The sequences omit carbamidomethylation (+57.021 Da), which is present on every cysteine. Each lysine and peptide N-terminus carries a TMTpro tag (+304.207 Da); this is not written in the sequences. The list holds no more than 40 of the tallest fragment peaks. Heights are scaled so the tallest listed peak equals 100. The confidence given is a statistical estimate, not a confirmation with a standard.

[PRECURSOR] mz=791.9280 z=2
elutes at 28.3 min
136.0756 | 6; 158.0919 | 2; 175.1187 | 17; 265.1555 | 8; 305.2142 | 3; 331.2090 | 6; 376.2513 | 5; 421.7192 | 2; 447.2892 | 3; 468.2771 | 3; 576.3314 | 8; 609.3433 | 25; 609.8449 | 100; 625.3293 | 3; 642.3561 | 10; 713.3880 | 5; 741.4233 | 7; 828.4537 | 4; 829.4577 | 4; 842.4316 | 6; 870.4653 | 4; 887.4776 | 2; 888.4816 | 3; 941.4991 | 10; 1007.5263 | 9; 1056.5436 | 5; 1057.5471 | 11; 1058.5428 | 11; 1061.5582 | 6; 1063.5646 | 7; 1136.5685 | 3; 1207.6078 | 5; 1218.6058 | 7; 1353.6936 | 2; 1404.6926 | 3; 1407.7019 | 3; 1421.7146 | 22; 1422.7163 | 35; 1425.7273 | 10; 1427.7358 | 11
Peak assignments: 175.1187 = y1, 642.3561 = y5, 741.4233 = y6, 870.4653 = y7, 1007.5263 = y8, 1136.5685 = y9, 1207.6078 = y10, 376.2513 = b1, 447.2892 = b2, 576.3314 = b3, 713.3880 = b4, 842.4316 = b5, 421.7192 = b5^2, 941.4991 = b6, 158.0919 = y1-NH3, 625.3293 = y5-NH3, 305.2142 = tag ion
Interpretation: AAEHEVPLQER, near certain, 99%
Precursor mass error: -1.3 ppm
Backbone bonds with an ion: 7 of 10
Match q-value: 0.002
Organism: Mus musculus
Precursor neutral mass: 1581.841 Da
Stretches of unproven order: P7-E10

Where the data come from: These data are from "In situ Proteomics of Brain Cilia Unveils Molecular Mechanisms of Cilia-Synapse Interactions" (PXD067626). Sample organism: Mus musculus. Sample details: extract: streptavidin-enriched biotinylated proteins; fraction: fraction 1. The proteins underwent trypsin digestion. Fragmentation = HCD.